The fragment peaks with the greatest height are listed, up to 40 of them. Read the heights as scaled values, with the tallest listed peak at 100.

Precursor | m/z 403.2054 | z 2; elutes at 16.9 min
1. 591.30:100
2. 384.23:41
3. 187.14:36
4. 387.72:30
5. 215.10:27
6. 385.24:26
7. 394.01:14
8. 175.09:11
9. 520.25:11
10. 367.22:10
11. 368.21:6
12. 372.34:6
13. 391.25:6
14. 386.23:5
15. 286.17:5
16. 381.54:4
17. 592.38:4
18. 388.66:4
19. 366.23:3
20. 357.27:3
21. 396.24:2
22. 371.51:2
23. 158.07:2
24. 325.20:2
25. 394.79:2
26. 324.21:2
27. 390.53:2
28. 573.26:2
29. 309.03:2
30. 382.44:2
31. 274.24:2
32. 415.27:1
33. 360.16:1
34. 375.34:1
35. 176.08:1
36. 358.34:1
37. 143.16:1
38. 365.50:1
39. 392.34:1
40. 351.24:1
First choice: TLAETDR, good
Modifications: none; Chemical formula: C32H56N10O14; Monoisotopic mass: 804.3977 Da; Mass error: -1.9 ppm; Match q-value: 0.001; Protein match: Non-homologous end joining protein Ku (mku, P9WKD9); Position in protein: 128-134; Species: Mycobacterium tuberculosis; Observed mass: 804.396 Da; Order taken from the database: T1-L2, T5-D6
Peak identities: y1-NH3 = 158.07, y1 = 175.09, a2 = 187.14, b2 = 215.10, b3 = 286.17, y3 = 391.25, y3 iso1 = 392.34, p-H2O(2+) = 394.01, y4 = 520.25, y5 = 591.30, y5 iso1 = 592.38

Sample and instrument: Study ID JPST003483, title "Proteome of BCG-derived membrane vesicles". This sample is of Mycobacterium tuberculosis variant bovis BCG origin. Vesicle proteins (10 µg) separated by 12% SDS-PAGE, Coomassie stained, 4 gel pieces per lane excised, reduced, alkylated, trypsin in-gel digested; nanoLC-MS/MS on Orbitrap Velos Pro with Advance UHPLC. Proteins were subjected to digestion with trypsin. MS/MS acquired on LTQ Orbitrap Velos Pro. Fragments were measured at unit resolution, so match them within 0.5 m/z.